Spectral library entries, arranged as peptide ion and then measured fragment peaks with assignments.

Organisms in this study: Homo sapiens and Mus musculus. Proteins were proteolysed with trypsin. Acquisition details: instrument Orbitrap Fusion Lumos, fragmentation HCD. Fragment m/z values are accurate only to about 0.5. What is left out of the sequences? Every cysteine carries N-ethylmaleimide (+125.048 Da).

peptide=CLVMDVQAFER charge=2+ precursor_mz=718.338
<peaks>
(136.2,11)
(175.2,19) [y1]
(215.2,8)
(227.2,10)
(228.1,8)
(243.1,7)
(269.1,37)
(283.2,9)
(297.1,26)
(304.2,8) [y2]
(314.2,47) [a2]
(342.2,50) [b2]
(343.1,11)
(346.2,10)
(368.2,10)
(396.2,22)
(397.2,8)
(413.3,18) [a3]
(414.2,10)
(441.2,40) [b3]
(451.3,10) [y3]
(522.2,30) [y4]
(618.3,7)
(633.3,8) [y5-17]
(650.3,33) [y5]
(651.3,11) [y5 isotope]
(687.3,9) [b5]
(729.3,12)
(749.4,40) [y6]
(750.5,12) [y6 isotope]
(864.5,56) [y7]
(865.4,17) [y7 isotope]
(876.5,11)
(995.5,100) [y8]
(996.5,46) [y8 isotope]
(1065.5,9)
(1094.6,31) [y9]
(1095.6,10) [y9 isotope]
(1390.6,14)
(1391.7,7)
</peaks>
Confidence: almost certain, 99%

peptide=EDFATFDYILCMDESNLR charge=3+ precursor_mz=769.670
<peaks>
(173.2,36)
(175.1,33) [y1]
(185.0,27)
(199.2,24)
(201.1,47)
(245.1,23) [b2 or y4^2+]
(364.2,28) [a3]
(390.0,25)
(475.2,27)
(519.2,23)
(546.3,21) [b5-18]
(586.4,35)
(618.4,49) [y5]
(655.1,22)
(671.2,22)
(686.1,24)
(693.4,26) [b6-18]
(699.4,28)
(730.9,29)
(733.3,60) [y6]
(765.0,30)
(801.6,21)
(808.3,21) [b7-18]
(825.9,26)
(844.4,24)
(864.4,94) [y7]
(871.4,21)
(900.9,34) [b14-18^2+]
(935.1,22)
(941.8,32)
(980.0,23)
(989.4,23) [b8]
(990.6,31)
(1047.5,65)
(1048.1,89)
(1048.9,22)
(1092.5,100) [y8]
(1093.5,38) [y8 isotope]
(1102.5,26) [b9]
(1205.5,63) [y9]
</peaks>
Confidence: almost certain, 99%

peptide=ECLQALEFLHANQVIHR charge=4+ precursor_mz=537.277
<peaks>
(157.1,27)
(175.2,38) [y1]
(201.1,44)
(242.2,21)
(245.2,27)
(255.1,23)
(273.1,68)
(274.1,24)
(312.1,60) [y2]
(340.1,23) [b2-18]
(386.3,30)
(387.3,22)
(425.2,51) [y3]
(435.3,22)
(460.2,23)
(461.2,22)
(488.0,56) [y8^2+]
(544.5,23) [y9^2+]
(550.3,24)
(553.5,44)
(573.4,49)
(574.4,57)
(617.8,30) [y10^2+]
(618.4,27)
(633.3,85)
(634.3,21)
(637.4,58)
(673.6,35)
(682.6,68) [y11^2+]
(686.5,58)
(687.5,100)
(688.4,36)
(739.3,37) [y12^2+]
(746.4,43)
(774.8,41) [y13^2+]
(800.6,75)
(837.5,34) [y7]
(838.7,23)
(865.4,46)
(974.5,23) [y8]
</peaks>
Confidence: almost certain, 99%

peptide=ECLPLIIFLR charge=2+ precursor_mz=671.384
<peaks>
(120.1,3) [Imm-F]
(153.0,2)
(173.0,3)
(175.1,5) [y1]
(183.2,11)
(199.1,5)
(201.1,2)
(211.1,11)
(296.3,2)
(312.1,15)
(313.1,2)
(314.2,2)
(324.2,7)
(330.2,16) [a2]
(331.1,2)
(340.1,11) [b2-18]
(341.1,4)
(358.1,33) [b2]
(359.1,4) [b2 isotope]
(435.3,10) [y3]
(436.4,20) [y7^2+]
(437.4,3)
(453.2,3) [b3-18]
(471.3,3) [b3]
(548.4,20) [y4]
(549.3,5) [y4 isotope]
(550.2,5)
(584.4,2)
(635.3,3)
(661.5,23) [y5]
(662.4,7)
(663.3,3)
(774.5,13) [y6]
(775.5,5) [y6 isotope]
(854.5,2) [y7-17]
(871.6,100) [y7]
(872.6,49) [y7 isotope]
(873.6,2)
(984.7,12) [y8]
(985.7,6) [y8 isotope]
</peaks>
Confidence: almost certain, 99%

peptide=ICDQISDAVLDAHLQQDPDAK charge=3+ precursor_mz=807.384
<peaks>
(157.1,12)
(201.1,14) [y2-17]
(218.2,45) [y2]
(244.1,18)
(269.2,12)
(274.1,16)
(314.2,52) [a2]
(325.2,14) [b2-17]
(342.2,38) [b2]
(344.1,16)
(345.1,12)
(373.2,12)
(430.3,100) [y4]
(431.3,12) [y4 isotope]
(472.2,47)
(474.2,18)
(545.3,11) [y5]
(585.3,32) [b4]
(693.4,12)
(761.1,21) [y14^2+]
(801.4,14) [y7]
(818.6,11) [y15^2+]
(862.2,95) [y16^2+]
(914.5,25) [y8]
(918.7,35) [y17^2+]
(973.8,20)
(1020.5,14)
(1040.2,30) [y19^2+]
(1051.5,19) [y9]
(1052.6,12) [y9 isotope]
(1122.6,22) [y10]
(1154.3,18) [y20^2+]
(1237.6,28) [y11]
(1238.5,13) [y11 isotope]
(1293.6,22)
(1294.5,12)
(1350.8,30) [y12]
(1351.8,15) [y12 isotope]
(1406.7,14)
(1449.7,12) [y13]
</peaks>
Confidence: almost certain, 99%